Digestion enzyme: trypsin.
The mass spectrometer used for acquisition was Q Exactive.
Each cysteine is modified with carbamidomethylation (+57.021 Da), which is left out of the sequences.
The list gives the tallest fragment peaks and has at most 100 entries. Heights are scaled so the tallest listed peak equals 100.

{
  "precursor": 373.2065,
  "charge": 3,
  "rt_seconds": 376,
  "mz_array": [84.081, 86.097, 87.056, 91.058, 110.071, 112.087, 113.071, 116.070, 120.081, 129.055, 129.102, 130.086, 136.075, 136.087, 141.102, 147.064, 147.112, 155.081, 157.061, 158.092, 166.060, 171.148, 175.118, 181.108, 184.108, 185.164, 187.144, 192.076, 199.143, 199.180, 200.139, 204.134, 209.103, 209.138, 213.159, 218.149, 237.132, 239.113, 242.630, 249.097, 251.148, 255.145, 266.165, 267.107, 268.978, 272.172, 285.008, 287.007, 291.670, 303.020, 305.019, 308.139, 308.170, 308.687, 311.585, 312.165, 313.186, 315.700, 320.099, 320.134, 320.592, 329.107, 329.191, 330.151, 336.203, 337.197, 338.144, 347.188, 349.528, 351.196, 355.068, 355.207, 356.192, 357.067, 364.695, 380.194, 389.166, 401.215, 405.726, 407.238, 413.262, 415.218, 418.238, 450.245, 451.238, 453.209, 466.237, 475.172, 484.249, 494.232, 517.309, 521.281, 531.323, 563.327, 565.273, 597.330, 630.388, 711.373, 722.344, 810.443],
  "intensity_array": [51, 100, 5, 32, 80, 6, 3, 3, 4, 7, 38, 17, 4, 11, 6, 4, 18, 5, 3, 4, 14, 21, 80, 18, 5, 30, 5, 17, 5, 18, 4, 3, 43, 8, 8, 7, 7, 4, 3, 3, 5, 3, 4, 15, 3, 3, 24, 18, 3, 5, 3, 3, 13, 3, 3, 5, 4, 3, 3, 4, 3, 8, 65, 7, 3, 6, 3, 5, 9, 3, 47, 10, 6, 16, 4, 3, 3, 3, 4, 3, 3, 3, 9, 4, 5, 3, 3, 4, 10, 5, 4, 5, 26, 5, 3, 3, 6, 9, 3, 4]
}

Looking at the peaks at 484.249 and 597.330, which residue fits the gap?
A difference of 113.081 is observed; it matches leucine or isoleucine (L/I), residue mass 113.084.

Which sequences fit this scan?
AHVVNIHEAK
Chance of being right: 0.99
Lower-ranked matches: -

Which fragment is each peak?
147.112 (y1 +K); 218.149 (y2 +A); 347.188 (y3 +E); 484.249 (y4 +H); 242.630 (y4 2+); 597.330 (y5 +I); 711.373 (y6 +N); 356.192 (y6 2+); 810.443 (y7 +V); 405.726 (y7 2+); 349.528 (y9 3+ +HV); 209.103 (b2 +AH); 308.170 (b3 +V); 407.238 (b4 +V); 521.281 (b5 +N); 129.102 (y1-H2O); 130.086 (y1-NH3); 200.139 (y2-H2O); 466.237 (y4-H2O); 181.108 (a2); 313.186 (VVN internal); 320.134 (HEA-H2O internal); 336.203 (HVV internal); 338.144 (HEA internal); 380.194 (IHE internal); 450.245 (HVVN internal); 494.232 (NIHE internal); 84.081 (K-NH3 immonium); 86.097 (L/I immonium); 87.056 (N immonium); 110.071 (H immonium)